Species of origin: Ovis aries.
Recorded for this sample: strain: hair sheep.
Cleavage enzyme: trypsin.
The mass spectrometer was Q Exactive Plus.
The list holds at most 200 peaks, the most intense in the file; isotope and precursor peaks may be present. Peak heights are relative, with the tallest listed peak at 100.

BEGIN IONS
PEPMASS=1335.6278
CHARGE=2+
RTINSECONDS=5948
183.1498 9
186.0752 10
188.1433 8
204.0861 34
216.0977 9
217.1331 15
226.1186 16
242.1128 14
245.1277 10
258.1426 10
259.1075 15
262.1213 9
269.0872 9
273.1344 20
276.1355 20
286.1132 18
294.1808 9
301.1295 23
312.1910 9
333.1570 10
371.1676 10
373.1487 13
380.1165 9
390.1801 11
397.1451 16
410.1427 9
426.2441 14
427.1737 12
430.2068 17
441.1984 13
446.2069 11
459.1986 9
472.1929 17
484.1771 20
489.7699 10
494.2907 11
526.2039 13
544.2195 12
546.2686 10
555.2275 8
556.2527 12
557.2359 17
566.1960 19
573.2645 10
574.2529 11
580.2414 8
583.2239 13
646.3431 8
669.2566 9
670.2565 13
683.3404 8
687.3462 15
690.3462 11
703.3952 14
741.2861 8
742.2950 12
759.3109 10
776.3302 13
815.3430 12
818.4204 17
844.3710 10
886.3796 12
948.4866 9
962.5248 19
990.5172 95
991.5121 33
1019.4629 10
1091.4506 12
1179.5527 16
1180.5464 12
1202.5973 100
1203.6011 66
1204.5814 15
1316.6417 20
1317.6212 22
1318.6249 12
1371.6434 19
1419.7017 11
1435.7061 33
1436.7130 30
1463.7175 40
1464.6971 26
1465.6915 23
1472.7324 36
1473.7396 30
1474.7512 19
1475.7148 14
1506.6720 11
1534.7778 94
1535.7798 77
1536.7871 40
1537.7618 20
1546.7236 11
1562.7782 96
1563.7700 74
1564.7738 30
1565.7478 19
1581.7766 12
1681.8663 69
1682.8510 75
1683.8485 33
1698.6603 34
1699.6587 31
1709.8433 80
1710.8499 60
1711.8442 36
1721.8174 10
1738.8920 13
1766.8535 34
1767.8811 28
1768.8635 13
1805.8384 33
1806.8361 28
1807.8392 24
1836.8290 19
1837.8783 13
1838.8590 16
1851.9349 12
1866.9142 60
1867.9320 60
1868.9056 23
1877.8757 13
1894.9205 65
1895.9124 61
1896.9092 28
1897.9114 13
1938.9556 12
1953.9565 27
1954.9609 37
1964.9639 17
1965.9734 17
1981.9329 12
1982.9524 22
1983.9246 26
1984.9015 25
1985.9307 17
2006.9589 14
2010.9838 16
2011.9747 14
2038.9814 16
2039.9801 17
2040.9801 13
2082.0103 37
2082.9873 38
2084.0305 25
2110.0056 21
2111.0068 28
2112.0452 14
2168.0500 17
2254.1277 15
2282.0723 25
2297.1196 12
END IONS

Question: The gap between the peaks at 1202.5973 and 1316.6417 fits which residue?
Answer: Measured gap 114.0444 versus residue mass 114.0429: a match to asparagine (N).

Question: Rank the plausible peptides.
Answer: SGPFGQIFRPDNFVFGQSGAGNNWA, probability 99%

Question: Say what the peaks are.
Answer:
ion	m/z
y2 +WA	276.1355
y3 +N	390.1801
y8	776.3302
y17	1836.8290
y18 +F	1983.9246
y21 +GQI	2282.0723
b3 +SGP	242.1128
b5 +FG	446.2069
b6 +Q	574.2529
b7 +I	687.3462
b9 +FR	990.5172
b11 +PD	1202.5973
b12 +N	1316.6417
b13 +F	1463.7175
b14 +V	1562.7782
b15 +F	1709.8433
b16 +G	1766.8535
b17 +Q	1894.9205
b18 +S	1981.9329
b19 +G	2038.9814
b20 +A	2110.0056
y3-NH3	373.1487
y5-NH3	544.2195
y8-NH3	759.3109
y9-H2O	886.3796
y11-NH3	1091.4506
b4-H2O	371.1676
b6-H2O	556.2527
b6-NH3	557.2359
b17-NH3	1877.8757
b18-NH3	1964.9639
a6	546.2686
a9	962.5248
a13	1435.7061
a14	1534.7778
a18	1953.9565
a19	2010.9838
a20	2082.0103
internal SGA	216.0977
internal GNN	286.1132
internal FGQ	333.1570
internal PFGQ	430.2068
internal GNNW	472.1929
internal PDNFV	573.2645
b9 isotope	991.5121
b11 isotope	1203.6011
a13 isotope	1436.7130
a14 isotope	1535.7798
a14 2nd isotope	1536.7871
b14 isotope	1563.7700
b14 2nd isotope	1564.7738
b15 isotope	1710.8499
b15 2nd isotope	1711.8442
b17 isotope	1895.9124
b17 2nd isotope	1896.9092
b17 3rd isotope	1897.9114
a18 isotope	1954.9609
b18-NH3 isotope	1965.9734
b18 isotope	1982.9524
a19 isotope	2011.9747
b19 isotope	2039.9801
b19 2nd isotope	2040.9801
b20 isotope	2111.0068

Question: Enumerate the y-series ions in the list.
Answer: y2, y3, y8, y17, y18 and y21.

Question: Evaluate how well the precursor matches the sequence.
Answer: theoretical_mz=1335.6278; error=0.0 ppm.